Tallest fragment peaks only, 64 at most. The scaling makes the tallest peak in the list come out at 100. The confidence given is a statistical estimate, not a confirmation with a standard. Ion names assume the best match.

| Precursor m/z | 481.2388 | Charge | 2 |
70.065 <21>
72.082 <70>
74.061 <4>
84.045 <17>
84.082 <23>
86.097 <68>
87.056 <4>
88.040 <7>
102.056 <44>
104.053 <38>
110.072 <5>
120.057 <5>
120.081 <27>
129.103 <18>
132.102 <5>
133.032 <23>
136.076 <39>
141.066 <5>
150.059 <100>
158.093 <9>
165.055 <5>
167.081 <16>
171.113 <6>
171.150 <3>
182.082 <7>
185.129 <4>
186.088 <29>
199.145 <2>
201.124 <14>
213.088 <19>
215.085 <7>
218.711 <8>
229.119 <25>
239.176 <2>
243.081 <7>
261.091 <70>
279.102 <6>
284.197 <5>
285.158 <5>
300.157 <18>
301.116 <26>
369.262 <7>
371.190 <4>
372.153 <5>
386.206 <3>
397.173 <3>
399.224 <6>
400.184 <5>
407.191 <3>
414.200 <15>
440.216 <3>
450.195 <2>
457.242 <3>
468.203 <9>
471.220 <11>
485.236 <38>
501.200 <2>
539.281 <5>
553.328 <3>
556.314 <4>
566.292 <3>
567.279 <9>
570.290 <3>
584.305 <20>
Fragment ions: 150.059 = y1 +M, 279.102 = y2 +E, 186.088 = b2 +NA, 301.116 = b3 +D, 414.200 = b4 +I, 485.236 = b5 +A, 584.305 = b6 +V, 261.091 = y2-H2O, 397.173 = b4-NH3, 566.292 = b6-H2O, 567.279 = b6-NH3, 87.056 = a1, 158.093 = a2, 386.206 = a4, 457.242 = a5, 556.314 = a6, 171.113 = AV internal, 171.150 = VV-CO internal, 185.129 = IA internal, 199.145 = VV internal, 201.124 = DI-CO internal, 229.119 = DI internal, 284.197 = IAV internal, 300.157 = ADI internal, 399.224 = DIAV internal, 72.082 = imm V, 84.045 = imm E-H2O, 86.097 = imm L/I, 88.040 = imm D, 102.056 = imm E, 104.053 = imm M
Hits:
* NADIAVVEM 99%
Calculated mass: 960.4586 Da | Error: +4.6 ppm | Bonds covered: 7 of 8 | Taxon: Homo sapiens | Measured neutral mass: 960.463 Da | Residues the ladder does not order: N1-A2

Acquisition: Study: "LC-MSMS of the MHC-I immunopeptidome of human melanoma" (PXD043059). Species sampled: Homo sapiens. Undigested sample; no protease applied. Instrument for these spectra: orbitrap.